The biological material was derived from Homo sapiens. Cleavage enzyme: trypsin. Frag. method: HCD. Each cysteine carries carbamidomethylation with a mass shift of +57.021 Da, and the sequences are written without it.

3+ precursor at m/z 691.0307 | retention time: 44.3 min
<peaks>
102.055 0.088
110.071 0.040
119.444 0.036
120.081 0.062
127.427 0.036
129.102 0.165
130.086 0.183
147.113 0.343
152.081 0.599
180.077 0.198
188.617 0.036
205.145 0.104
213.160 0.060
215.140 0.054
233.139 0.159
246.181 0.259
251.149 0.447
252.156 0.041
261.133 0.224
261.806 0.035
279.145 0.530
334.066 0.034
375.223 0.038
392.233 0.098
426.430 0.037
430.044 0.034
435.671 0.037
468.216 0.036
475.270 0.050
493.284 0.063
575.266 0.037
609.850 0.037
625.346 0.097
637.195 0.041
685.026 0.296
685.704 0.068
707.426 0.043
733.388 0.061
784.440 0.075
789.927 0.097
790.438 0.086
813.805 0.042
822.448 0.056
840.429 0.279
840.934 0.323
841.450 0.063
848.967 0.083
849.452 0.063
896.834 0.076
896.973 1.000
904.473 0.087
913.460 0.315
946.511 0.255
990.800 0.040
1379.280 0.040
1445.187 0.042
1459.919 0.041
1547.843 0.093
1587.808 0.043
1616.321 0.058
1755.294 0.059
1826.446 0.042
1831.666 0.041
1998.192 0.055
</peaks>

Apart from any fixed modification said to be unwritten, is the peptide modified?
Yes. Modification(s): acetylation on the N-terminus.

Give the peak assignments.
147.113 = y1 +K | 246.181 = y2 +V | 375.223 = y3 +E | 840.429 = y14++ | 896.973 = y15++ +L | 946.511 = y16++ +V | 180.077 = b1 +[Acetyl]-H | 279.145 = b2 +V | 392.233 = b3 +L | 913.460 = b15++ | 129.102 = y1-H2O | 130.086 = y1-NH3 | 261.133 = b2-H2O | 475.270 = b4-H2O | 152.081 = a1 | 251.149 = a2 | 685.026 = p-H2O+++ | 213.160 = internal VL | 215.140 = internal LT | 102.055 = imm(E) | 110.071 = imm(H) | 120.081 = imm(F) | 840.934 = y14++ isotope

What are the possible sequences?
[Acetyl]-HVLTLTDQVTRFNEEVK
How sure: 99%

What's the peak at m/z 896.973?
Identity of m/z 896.973: y15++ - the last 15 residues (LTLTDQVTRFNEEVK), charge 2+.

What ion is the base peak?
You are looking at y15++ at m/z 896.973, which corresponds to the last 15 residues (LTLTDQVTRFNEEVK), charge 2+.